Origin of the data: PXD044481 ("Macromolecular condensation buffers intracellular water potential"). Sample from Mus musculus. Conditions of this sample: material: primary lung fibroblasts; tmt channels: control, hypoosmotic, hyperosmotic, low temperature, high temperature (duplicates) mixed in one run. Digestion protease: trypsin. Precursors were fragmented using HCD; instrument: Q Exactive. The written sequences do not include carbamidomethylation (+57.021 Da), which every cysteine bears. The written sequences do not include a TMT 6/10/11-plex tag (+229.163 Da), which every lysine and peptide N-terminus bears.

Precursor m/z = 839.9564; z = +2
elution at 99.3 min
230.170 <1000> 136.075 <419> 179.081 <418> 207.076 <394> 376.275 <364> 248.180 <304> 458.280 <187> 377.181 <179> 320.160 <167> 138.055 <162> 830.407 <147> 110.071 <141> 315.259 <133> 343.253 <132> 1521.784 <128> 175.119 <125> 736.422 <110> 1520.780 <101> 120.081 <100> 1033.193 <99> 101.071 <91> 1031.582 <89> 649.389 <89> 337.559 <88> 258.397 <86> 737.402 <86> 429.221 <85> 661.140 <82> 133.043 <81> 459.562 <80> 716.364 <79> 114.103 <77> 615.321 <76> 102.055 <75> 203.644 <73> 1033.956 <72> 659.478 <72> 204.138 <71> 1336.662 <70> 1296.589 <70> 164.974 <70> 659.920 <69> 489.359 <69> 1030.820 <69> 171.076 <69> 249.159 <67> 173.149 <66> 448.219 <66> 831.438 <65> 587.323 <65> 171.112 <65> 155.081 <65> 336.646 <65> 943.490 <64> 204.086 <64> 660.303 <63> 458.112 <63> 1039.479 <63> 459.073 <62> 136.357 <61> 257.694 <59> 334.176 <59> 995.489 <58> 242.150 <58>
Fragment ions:
immonium E: 102.055
immonium C(cam): 133.043
intact tag: 230.170
a1: 315.259
b1: 343.253
y1: 376.275
b2: 458.280
y2: 489.359
b3: 587.323
y3: 649.389
b4: 716.364
y4: 736.422
b5: 830.407
precursor-NH3 2+: 831.438
b6: 943.490
y9: 1336.662
Sequence: IDEENLSCIK [99%]
Precursor mass error: -1.8 ppm
Backbone bonds with an ion: 9 of 9
Protein: Purine nucleoside phosphorylase LACC1 (Lacc1, Q8BZT9)
Location: 95-104
Precursor neutral mass: 1677.898 Da
Residues the ladder does not order: none